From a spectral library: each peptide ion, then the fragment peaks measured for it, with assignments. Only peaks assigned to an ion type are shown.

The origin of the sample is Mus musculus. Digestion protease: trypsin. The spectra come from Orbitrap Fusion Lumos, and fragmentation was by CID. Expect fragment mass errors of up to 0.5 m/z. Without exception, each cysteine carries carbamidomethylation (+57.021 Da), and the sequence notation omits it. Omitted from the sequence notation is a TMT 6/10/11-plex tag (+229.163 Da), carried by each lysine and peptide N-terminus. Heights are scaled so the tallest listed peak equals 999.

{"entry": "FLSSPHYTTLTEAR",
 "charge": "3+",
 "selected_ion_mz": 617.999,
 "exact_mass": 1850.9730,
 "mass_to_charge": [246.19,449.73,476.21,477.22,531.56,572.80,577.27,581.69,589.34,590.35,594.90,612.20,623.23,632.52,646.34,647.30,664.35,665.37,679.91,689.06,690.26,691.29,730.61,739.64,761.34,791.35,792.33,803.77,898.45,899.43,954.34,955.40],
 "ab": [318,999,139,50,729,121,72,166,195,73,169,706,100,177,263,60,428,214,121,65,326,124,172,58,69,815,392,138,79,57,565,408],
 "ann": ["y2","b6(2+)","y4","y4 13C","b7(2+)","b8-H2O(2+)","b3","b8(2+)","y5","y5 13C","y10(2+)","p-H2O(3+)","b9-H2O(2+)","b9(2+)","b4-H2O","b4-H2O 13C","b4","b4 13C","b10-H2O(2+)","b10(2+)","y6","y6 13C","b11-H2O(2+)","b11(2+)","b5","y7","y7 13C","b12(2+)","b6","b6 13C","y8","y8 13C"]}
Est. probability: 0.99

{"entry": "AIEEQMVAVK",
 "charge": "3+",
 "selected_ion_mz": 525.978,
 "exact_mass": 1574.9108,
 "mass_to_charge": [376.35,377.40,400.63,466.45,475.35,476.38,516.06,546.34,547.46,551.58,601.11,645.35,646.33,800.30,931.40,932.52,1101.55],
 "ab": [393,64,28,292,357,85,999,369,127,956,698,55,29,75,76,38,14],
 "ann": ["y1","y1 13C","b5(2+)","b6(2+)","y2","y2 13C","b7(2+)","y3","y3 13C","b8(2+)","b9(2+)","y4","y4 13C","b5","b6","b6 13C","b8"]}
Est. probability: 0.99

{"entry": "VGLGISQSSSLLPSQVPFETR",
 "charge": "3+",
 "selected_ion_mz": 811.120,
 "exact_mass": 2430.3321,
 "mass_to_charge": [531.10,556.10,620.88,629.72,649.24,669.25,686.38,687.26,748.32,842.46,884.55,1060.46,1127.59,1128.77,1173.46,1371.80],
 "ab": [515,245,794,158,562,220,595,633,186,102,106,999,171,106,112,147],
 "ann": ["y9(2+)","b4","b11-H2O(2+)","b11(2+)","y5","b5","b12(2+)","y12(2+)","y6","b15(2+)","b7","y9","b10-H2O","b10-H2O 13C","y10","b12"]}
Est. probability: 0.99